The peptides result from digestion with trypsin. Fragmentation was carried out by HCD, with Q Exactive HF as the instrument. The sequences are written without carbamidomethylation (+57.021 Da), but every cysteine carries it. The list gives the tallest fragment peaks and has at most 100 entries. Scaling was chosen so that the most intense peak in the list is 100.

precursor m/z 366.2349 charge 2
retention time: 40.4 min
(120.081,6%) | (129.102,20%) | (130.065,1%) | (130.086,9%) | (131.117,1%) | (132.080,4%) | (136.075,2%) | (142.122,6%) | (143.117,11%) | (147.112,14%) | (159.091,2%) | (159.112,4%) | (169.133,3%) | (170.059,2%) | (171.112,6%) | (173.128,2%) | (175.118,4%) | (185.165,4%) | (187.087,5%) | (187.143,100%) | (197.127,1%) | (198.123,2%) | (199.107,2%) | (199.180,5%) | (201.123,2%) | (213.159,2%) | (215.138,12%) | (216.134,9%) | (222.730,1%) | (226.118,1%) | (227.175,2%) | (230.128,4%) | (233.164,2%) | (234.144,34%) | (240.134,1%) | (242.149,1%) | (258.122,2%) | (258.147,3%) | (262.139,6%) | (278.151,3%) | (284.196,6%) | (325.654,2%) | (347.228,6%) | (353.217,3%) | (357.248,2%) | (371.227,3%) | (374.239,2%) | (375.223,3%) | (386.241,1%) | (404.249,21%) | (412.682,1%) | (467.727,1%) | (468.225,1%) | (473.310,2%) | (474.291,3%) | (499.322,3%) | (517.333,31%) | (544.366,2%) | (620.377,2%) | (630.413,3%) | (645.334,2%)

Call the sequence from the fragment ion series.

Precursor record: m/z 366.2349 | charge 2+ | neutral mass 730.455 Da.

y-ion ladder, read starting at the C-terminus, from H2O plus a proton (19.018):
y1 147.112: +128.094 = K
y2 234.144: +87.032 = S
y3 347.228: +113.084 = L/I
y4 404.249: +57.021 = G
y5 517.333: +113.084 = L/I
y6 630.413: +113.080 = L/I
Delta mass, final y ion to intact peptide (MH+): 101.05 = T

The peptide that matches is TLLGLSK, with a calculated mass of 730.459 Da. The masses do not tell L from I, so that choice is not read from the ladders.

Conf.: firm, 99%
Peak assignments:
147.112 y1
234.144 y2
347.228 y3
404.249 y4
517.333 y5
630.413 y6
215.138 b2
129.102 y1-H2O
130.086 y1-NH3
216.134 y2-H2O
386.241 y4-H2O
499.322 y5-H2O
197.127 b2-H2O
187.143 a2
143.117 int. LG-CO
171.112 int. LG
173.128 int. LS-CO
199.180 int. LL-CO
201.123 int. LS
227.175 int. LL
284.196 int. LLG
371.227 int. LGLS